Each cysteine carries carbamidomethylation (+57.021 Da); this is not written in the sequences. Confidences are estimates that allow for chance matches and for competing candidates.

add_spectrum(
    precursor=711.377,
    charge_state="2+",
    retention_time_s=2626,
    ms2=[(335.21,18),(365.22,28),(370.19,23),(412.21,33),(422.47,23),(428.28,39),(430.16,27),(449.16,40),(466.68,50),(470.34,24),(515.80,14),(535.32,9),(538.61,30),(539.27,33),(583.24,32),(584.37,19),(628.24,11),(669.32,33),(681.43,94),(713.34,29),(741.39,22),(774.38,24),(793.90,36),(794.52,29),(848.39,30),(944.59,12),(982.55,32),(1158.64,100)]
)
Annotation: y4 428.28; y6 +GV 584.37; y7 +P 681.43; y8 +I 794.52; b5 628.24; internal PGVPLA 535.32
Rank 1: AMDYFIPGVPLAK 0.90
Formula: C68H104N14O17S | Theoretical neutral mass: 1420.7425 Da | Share of listed intensity explained: 22% | Backbone bonds with an ion: 4 of 12 | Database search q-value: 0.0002 | Species: Brucella abortus | Measured neutral mass: 1420.739 Da | Residues the ladder does not order: A1-F5, G8-V9, P10-K13

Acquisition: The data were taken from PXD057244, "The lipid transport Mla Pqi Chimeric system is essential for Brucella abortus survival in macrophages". The sample is from Brucella abortus. Conditions of this sample: material: cell lysate; extract: Strep-tag affinity pull-down of MpcA (MagStrep XT beads). Protein cleavage by trypsin. These spectra were measured on timsTOF Pro.